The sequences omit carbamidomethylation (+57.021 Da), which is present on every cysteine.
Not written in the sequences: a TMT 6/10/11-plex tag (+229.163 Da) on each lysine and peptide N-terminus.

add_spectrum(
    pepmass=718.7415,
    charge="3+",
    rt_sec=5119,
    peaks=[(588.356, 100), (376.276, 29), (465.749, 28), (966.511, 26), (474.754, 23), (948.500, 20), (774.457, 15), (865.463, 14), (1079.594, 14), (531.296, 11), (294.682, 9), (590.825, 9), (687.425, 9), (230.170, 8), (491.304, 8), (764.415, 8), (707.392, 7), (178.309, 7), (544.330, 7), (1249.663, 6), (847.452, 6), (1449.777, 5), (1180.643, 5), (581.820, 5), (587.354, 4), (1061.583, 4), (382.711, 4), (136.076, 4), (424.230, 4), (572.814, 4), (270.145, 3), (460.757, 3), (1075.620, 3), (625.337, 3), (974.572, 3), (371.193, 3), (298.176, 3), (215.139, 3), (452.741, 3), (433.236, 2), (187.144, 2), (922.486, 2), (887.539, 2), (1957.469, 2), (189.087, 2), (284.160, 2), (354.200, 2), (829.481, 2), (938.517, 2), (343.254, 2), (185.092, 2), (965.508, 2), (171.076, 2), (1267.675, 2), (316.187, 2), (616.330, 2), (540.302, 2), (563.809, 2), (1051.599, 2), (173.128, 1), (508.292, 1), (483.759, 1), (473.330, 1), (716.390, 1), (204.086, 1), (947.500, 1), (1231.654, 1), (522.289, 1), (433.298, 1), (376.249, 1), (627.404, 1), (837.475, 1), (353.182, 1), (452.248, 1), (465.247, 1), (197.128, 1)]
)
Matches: {"ISNYGTTITSLSVPDK": 0.99}
Formula: C90[13C]8H162N20[15N]2O31 | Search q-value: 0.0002 | Precursor neutral mass: 2153.203 Da
Peak identities: {"imm(Y)": 136.076, "internal TS-H2O": 171.076, "internal TI-CO": 187.144, "internal TS": 189.087, "internal VP": 197.128, "internal TI": 215.139, "cleaved tag": 230.170, "internal SVP": 284.160, "y3(2+)": 294.682, "internal TTI-H2O": 298.176, "internal TTI": 316.187, "b1": 343.254, "y1": 376.276, "y2": 491.304, "b3": 544.330, "y3": 588.356, "y4": 687.425, "b4": 707.392, "b5": 764.415, "y5": 774.457, "b6-H2O": 847.452, "b6": 865.463, "y6": 887.539, "a7": 938.517, "b7-H2O": 948.500, "b7": 966.511, "y7": 974.572, "a8": 1051.599, "b8-H2O": 1061.583, "y8": 1075.620, "b8": 1079.594, "b9": 1180.643, "b10-H2O": 1249.663, "b10": 1267.675, "b12-H2O": 1449.777}

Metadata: The biological source of the sample is Arabidopsis thaliana. The study asks how the phytochromobilin synthase gene HY2 takes part in the salt stress response of Arabidopsis. Seedlings of wild type (Col-4) and the hy2 mutant were treated with 200 mM NaCl or water (mock) for 5 h. Proteins were compared by TMT6-labelled quantitative proteomics with peptide pre-fractionation. Recorded for this sample: strain: Col-4; material: seedlings; genotype: wild type; medium: half-strength Murashige and Skoog, 1% sucrose, agar; fraction: 5. Digestion enzyme: trypsin. Acquisition details: instrument Orbitrap Fusion Lumos, fragmentation HCD.